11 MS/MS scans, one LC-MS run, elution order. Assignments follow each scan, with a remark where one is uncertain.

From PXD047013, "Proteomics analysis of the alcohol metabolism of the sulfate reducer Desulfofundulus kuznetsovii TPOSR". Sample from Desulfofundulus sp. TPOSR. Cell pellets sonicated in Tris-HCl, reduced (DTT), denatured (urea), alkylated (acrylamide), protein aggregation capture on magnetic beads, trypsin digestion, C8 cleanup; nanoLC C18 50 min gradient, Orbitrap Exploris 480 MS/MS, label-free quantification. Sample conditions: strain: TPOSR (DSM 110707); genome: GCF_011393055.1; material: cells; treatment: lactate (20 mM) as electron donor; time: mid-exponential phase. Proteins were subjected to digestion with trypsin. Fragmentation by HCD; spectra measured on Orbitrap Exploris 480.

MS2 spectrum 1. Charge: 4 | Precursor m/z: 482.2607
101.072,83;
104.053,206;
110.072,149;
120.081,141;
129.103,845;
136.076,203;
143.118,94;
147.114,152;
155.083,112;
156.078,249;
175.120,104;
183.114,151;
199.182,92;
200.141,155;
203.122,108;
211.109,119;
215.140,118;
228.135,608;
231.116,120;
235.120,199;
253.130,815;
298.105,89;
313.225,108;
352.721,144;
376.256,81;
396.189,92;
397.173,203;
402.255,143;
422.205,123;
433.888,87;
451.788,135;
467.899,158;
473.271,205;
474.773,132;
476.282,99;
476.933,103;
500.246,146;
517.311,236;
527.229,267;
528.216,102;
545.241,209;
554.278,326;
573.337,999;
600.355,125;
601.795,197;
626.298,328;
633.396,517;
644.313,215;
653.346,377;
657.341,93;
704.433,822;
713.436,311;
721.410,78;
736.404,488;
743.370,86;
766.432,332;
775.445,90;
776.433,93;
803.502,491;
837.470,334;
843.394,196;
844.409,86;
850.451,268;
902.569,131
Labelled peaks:
147.114 y1 +K
657.341 y6
843.394 y8 +GE
422.205 y8²⁺
500.246 y10²⁺ +GV
129.103 y1-H2O
215.140 a2
104.053 immonium M
110.072 immonium H
Top hit: LEKVVINMGVGEATHNSK (prob. 60%)
Another precursor seems to contribute: QADVMVVAGTVTKK [z=3] - y3 376.256, b5 545.241, y6 633.396, b6 644.313, y7 704.433, y8 803.502, y9 902.569

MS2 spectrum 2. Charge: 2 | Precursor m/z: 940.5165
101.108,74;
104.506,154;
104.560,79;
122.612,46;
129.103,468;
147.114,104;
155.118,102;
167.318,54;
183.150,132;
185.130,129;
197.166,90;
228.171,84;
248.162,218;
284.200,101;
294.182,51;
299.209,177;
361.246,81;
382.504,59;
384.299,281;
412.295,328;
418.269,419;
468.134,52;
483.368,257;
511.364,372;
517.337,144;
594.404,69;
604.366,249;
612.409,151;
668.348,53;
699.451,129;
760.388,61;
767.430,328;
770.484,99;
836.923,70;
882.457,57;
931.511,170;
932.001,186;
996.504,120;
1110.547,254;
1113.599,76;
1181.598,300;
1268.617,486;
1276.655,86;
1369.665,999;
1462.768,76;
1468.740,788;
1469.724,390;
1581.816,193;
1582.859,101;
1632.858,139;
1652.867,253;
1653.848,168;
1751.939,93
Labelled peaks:
147.114 y1 +K
248.162 y2 +T
1276.655 y10
1581.816 y13 +YAA
299.209 b2 +K(ac)K
1632.858 b13
129.103 y1-H2O
931.511 prec-H2O²⁺
932.001 prec-NH3²⁺
101.108 immonium K
Top hit: K(ac)KYAAELHLVHWNTK (prob. 30%); or KK(ac)YAAELHLVHWNTK (prob. 5%)
Too few site-determining ions to place the modification firmly.

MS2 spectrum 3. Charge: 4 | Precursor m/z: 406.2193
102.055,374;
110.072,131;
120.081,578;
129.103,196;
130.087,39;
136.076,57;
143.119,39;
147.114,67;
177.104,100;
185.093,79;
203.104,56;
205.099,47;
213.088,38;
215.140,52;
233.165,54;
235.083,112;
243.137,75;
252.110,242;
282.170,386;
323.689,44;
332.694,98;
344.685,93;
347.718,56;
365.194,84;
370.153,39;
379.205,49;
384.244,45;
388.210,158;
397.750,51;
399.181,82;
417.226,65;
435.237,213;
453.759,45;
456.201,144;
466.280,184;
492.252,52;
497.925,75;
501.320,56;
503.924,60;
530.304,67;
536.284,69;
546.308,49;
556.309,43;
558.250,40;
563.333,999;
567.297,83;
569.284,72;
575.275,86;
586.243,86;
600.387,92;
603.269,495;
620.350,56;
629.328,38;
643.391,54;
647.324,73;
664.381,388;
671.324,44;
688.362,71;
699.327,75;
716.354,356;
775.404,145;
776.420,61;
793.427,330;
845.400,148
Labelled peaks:
147.114 y1 +K
466.280 y3 +YR
563.333 y4 +P
282.170 y4²⁺
664.381 y5 +T
332.694 y5²⁺
793.427 y6 +E
453.759 y7²⁺ +I
365.194 b3 +INH
569.284 b5 +FG
716.354 b6 +F
129.103 y1-H2O
130.087 y1-NH3
546.308 y4-NH3
323.689 y5-H2O²⁺
775.404 y6-H2O
388.210 y6-H2O²⁺
699.327 b6-NH3
688.362 a6
177.104 internal FG-CO
205.099 internal FG
215.140 internal IE-CO
243.137 internal IE
252.110 internal NH
399.181 internal NHF
417.226 internal PYR
456.201 internal NHFG
102.055 immonium E
110.072 immonium H
120.081 immonium F
136.076 immonium Y
Top hit: INHFGFIETPYRK (prob. 99%)
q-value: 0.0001

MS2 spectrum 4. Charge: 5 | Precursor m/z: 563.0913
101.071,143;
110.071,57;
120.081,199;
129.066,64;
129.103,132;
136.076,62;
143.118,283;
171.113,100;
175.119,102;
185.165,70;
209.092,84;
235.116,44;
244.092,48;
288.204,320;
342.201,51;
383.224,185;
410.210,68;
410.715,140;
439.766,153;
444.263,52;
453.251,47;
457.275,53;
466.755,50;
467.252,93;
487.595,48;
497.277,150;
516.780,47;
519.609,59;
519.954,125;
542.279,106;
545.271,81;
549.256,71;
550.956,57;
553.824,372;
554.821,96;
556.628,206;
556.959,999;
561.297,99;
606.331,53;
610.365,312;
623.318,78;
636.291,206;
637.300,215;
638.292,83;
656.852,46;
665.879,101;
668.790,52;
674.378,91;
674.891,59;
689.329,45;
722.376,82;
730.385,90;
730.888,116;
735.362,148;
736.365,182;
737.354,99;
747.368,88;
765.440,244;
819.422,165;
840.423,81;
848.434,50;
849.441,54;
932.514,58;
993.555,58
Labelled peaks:
175.119 y1 +R
288.204 y2 +L
765.440 y6
383.224 y6²⁺
439.766 y7²⁺ +L
993.555 y8 +D
497.277 y8²⁺
553.824 y9²⁺ +L
610.365 y10²⁺ +I
171.113 b2 +GL
668.790 b12²⁺
665.879 y11-NH3²⁺
143.118 a2
342.201 internal ILD
101.071 immonium Q
110.071 immonium H
136.076 immonium Y
Top hit: GLM(ox)TTVHSYTNDQQILDLPHKDLR (prob. 90%)
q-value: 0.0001

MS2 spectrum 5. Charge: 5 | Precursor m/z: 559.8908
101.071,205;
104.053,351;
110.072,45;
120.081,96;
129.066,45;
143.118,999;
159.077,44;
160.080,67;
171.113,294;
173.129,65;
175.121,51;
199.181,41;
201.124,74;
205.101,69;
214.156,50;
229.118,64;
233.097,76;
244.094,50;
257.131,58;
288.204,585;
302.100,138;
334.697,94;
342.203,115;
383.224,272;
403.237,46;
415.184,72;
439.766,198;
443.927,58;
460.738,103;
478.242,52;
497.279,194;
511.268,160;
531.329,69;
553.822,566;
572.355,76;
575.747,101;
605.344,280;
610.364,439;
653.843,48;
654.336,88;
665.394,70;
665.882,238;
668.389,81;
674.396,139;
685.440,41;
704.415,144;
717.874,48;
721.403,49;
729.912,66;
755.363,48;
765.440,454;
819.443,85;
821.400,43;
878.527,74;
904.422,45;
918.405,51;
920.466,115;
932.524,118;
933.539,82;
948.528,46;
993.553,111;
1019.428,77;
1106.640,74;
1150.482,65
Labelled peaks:
175.121 y1 +R
288.204 y2 +L
403.237 y3 +D
531.329 y4 +K
668.389 y5 +H
334.697 y5²⁺
765.440 y6 +P
383.224 y6²⁺
878.527 y7 +L
439.766 y7²⁺
993.553 y8 +D
497.279 y8²⁺
1106.640 y9 +L
553.822 y9²⁺
610.364 y10²⁺ +I
674.396 y11²⁺ +Q
171.113 b2 +GL
665.394 y11-H2O²⁺
665.882 y11-NH3²⁺
729.912 y12-NH3²⁺
143.118 a2
173.129 internal TV-CO
201.124 internal TV
205.101 internal MT-CO
229.118 internal LD
233.097 internal MT
244.094 internal DQ
342.203 internal ILD
478.242 internal PHKD
101.071 immonium Q
104.053 immonium M
110.072 immonium H
Top hit: GLMTTVHSYTNDQQILDLPHKDLR (prob. 99%)
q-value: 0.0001

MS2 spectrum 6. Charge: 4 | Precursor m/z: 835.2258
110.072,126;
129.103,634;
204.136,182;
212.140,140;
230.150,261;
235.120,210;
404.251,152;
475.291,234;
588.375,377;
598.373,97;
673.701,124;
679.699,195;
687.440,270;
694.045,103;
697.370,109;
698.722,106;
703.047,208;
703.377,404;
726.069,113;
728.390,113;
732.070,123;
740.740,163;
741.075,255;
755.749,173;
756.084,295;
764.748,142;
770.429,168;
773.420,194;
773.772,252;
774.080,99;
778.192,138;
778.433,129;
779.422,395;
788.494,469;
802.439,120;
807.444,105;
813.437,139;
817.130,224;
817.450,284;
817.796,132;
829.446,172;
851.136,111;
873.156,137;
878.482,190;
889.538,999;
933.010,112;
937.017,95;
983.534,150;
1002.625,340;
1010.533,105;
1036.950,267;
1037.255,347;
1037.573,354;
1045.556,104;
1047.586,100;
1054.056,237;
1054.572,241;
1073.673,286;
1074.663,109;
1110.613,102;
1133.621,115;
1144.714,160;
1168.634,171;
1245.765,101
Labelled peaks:
204.136 y2 +GK
404.251 y4 +TV
475.291 y5 +A
588.375 y6 +L
687.440 y7 +V
788.494 y8 +T
889.538 y9 +T
1002.625 y10 +I
1073.673 y11 +A
1144.714 y12 +A
1245.765 y13 +T
230.150 b2 +TK
1047.586 b10
728.390 b14²⁺
732.070 b21³⁺
755.749 b22³⁺ +A
1168.634 b23²⁺ +A
779.422 b23³⁺
817.130 b24³⁺ +I
129.103 y1-H2O
212.140 b2-H2O
235.120 internal PH
110.072 immonium H
756.084 b22³⁺ iso1
Top hit: TKPHVNVGTIGHVDHGKTTLTAAITTVLATVGK (prob. 90%)
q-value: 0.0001

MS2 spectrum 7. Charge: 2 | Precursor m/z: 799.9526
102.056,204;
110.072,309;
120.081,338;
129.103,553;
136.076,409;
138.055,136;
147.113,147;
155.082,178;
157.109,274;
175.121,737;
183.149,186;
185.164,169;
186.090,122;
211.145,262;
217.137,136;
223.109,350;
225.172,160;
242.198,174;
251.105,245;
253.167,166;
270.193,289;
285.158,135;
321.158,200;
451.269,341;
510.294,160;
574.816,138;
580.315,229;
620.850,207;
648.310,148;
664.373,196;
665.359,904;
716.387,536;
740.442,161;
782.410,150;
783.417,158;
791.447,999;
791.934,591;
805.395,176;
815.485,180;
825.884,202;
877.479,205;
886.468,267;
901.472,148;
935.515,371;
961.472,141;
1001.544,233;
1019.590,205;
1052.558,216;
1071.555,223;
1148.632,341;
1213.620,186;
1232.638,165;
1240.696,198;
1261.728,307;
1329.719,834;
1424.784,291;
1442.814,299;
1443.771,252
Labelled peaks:
175.121 y1 +R
451.269 y3 +LY
580.315 y4 +E
935.515 y7 +LLE
1232.638 y10 +PAE
1329.719 y11 +P
665.359 y11²⁺
1442.814 y12 +L
270.193 b2 +RL
664.373 b6
1019.590 b9 +LLE
510.294 b9²⁺
1148.632 b10 +E
574.816 b10²⁺
1261.728 b11 +L
1424.784 b12 +Y
157.109 y1-H2O
321.158 y2-NH3
805.395 y6-NH3
253.167 b2-NH3
242.198 a2
791.447 prec-NH3²⁺
183.149 internal LP-CO
211.145 internal LP
102.056 immonium E
136.076 immonium Y
Top hit: RLPPAELLEELYR (prob. 99%)
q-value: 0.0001

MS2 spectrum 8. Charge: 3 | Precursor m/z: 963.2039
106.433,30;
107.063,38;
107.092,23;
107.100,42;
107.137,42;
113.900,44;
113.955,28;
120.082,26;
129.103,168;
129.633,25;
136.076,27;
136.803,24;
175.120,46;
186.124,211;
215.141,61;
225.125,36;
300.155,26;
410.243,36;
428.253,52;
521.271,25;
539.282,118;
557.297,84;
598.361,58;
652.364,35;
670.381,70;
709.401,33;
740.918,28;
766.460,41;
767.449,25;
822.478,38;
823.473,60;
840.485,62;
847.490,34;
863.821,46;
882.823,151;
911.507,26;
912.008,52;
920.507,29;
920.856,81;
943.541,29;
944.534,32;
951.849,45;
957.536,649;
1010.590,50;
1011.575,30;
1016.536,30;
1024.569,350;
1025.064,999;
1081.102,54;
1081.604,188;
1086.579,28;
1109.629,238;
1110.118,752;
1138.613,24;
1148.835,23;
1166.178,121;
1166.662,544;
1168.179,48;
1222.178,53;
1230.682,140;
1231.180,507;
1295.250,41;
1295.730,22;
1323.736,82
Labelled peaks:
175.120 y1 +R
766.460 y8
1010.590 y10 +PF
740.918 y13²⁺ +WRQ
911.507 y16²⁺ +EVL
1024.569 y18²⁺ +PE
1081.102 y19²⁺ +L
1109.629 y20²⁺ +G
1230.682 y22²⁺ +EL
300.155 b3 +ELG
428.253 b4 +K
557.297 b5 +E
670.381 b6 +L
840.485 b8 +GL
1110.118 b19²⁺
1138.613 b20²⁺ +G
1222.178 y22-NH3²⁺
225.125 b2-H2O
410.243 b4-H2O
539.282 b5-H2O
652.364 b6-H2O
709.401 b7-H2O
822.478 b8-H2O
823.473 b8-NH3
920.507 b9-NH3
215.141 a2
957.536 prec-NH3³⁺
186.124 internal GK
120.082 immonium F
912.008 y16²⁺ iso1
Top hit: ELGKELGLPEEVLWRQPFPGPGLAVR (prob. 99%)
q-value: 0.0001

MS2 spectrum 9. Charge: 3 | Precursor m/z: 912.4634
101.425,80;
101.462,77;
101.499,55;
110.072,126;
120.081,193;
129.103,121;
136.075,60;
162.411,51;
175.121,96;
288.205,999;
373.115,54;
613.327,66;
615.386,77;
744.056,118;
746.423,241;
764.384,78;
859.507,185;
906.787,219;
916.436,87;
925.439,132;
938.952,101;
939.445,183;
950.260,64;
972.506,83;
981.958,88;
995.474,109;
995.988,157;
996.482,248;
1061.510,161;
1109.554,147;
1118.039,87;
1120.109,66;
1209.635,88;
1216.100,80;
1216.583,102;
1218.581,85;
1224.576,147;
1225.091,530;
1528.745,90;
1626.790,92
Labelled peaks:
175.121 y1 +R
288.205 y2 +L
615.386 y5 +LVD
746.423 y6 +M
859.507 y7 +L
613.327 y10²⁺ +DNH
764.384 y14²⁺
996.482 b8
1109.554 b9 +L
938.952 b17²⁺
995.474 b18²⁺ +L
1224.576 b22²⁺
1216.100 b22-NH3²⁺
906.787 prec-NH3³⁺
110.072 immonium H
120.081 immonium F
Top hit: FLMDRGFELVSGGTDNHLMLVDLR (prob. 90%)
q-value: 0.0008

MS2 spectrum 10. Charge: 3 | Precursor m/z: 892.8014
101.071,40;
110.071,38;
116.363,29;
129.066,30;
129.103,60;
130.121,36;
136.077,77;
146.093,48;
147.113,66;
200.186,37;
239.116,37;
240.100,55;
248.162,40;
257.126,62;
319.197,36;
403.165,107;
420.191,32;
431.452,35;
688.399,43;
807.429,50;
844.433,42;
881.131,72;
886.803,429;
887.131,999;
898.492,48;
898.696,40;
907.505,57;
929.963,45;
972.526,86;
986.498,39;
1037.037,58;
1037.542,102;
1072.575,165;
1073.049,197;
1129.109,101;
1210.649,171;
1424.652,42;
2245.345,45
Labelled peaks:
147.113 y1 +K
248.162 y2 +T
319.197 y3 +A
688.399 y6 +IQQ
972.526 y17²⁺
1037.037 y18²⁺ +E
1072.575 y19²⁺ +A
1129.109 y20²⁺ +L
1210.649 y21²⁺ +Y
807.429 y21³⁺
257.126 b2 +QQ
420.191 b3 +Y
129.103 y1-H2O
898.492 y16-NH3²⁺
239.116 b2-H2O
240.100 b2-NH3
403.165 b3-NH3
929.963 b16-NH3²⁺
986.498 b17-NH3²⁺
101.071 a1
886.803 prec-H2O³⁺
887.131 prec-NH3³⁺
136.077 immonium Y
1037.542 y18²⁺ iso1
Top hit: QQYLAEMQKAREEAQAIIQQATK (prob. 90%)
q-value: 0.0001

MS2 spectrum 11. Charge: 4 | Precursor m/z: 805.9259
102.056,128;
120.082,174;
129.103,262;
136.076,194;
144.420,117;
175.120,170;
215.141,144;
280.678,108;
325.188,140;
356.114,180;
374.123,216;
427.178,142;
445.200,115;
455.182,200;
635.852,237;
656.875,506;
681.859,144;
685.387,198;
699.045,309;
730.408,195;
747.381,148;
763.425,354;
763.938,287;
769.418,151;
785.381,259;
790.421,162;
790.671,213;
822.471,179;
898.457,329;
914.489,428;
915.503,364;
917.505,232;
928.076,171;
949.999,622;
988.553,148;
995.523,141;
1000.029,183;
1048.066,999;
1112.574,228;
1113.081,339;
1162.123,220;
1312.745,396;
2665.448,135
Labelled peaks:
175.120 y1 +R
635.852 y11²⁺
685.387 y12²⁺ +V
763.425 y14²⁺ +GV
914.489 y17²⁺ +GNM
949.999 y18²⁺ +A
1048.066 y20²⁺ +PV
699.045 y20³⁺
1112.574 y21²⁺ +E
1162.123 y22²⁺ +V
785.381 b8
898.457 b9 +I
102.056 a1
325.188 internal PVAG
120.082 immonium F
1113.081 y21²⁺ iso1
Top hit: EGEDIAAVIVEPVAGNMGVVPPREGFLEGLR (prob. 90%)
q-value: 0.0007